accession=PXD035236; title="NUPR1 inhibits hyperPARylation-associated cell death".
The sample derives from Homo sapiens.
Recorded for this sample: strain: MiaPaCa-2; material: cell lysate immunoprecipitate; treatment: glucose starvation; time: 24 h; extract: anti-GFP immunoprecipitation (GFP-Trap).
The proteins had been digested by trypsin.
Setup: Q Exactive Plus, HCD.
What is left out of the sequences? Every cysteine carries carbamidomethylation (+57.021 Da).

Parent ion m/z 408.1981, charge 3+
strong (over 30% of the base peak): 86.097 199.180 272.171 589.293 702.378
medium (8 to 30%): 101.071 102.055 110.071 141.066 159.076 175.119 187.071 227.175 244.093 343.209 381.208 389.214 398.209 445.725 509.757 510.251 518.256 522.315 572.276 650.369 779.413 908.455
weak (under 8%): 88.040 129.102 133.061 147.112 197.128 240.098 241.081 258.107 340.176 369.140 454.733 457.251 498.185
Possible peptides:
1. ADQEEQIHPR: 99%
Chemical formula: C50H79N17O19
Theoretical neutral mass: 1221.5738 Da
Cleavages seen: 7 of 9
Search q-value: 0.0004
Protein match: LIM domain and actin-binding protein 1 (LIMA1, Q9UHB6)
Species: Homo sapiens
Annotated peaks: immonium L/I at 86.097; immonium D at 88.040; immonium Q at 101.071; immonium E at 102.055; immonium H at 110.071; a2 at 159.076; y1 at 175.119; b2 at 187.071; int QE-H2O at 240.098; int DQ at 244.093; int QE at 258.107; y2 at 272.171; y6-H2O²⁺ at 381.208; y7-H2O²⁺ at 445.725; y7²⁺ at 454.733; y8-H2O²⁺ at 509.757; y8-NH3²⁺ at 510.251; y4 at 522.315; y5 at 650.369; y6 at 779.413; y7 at 908.455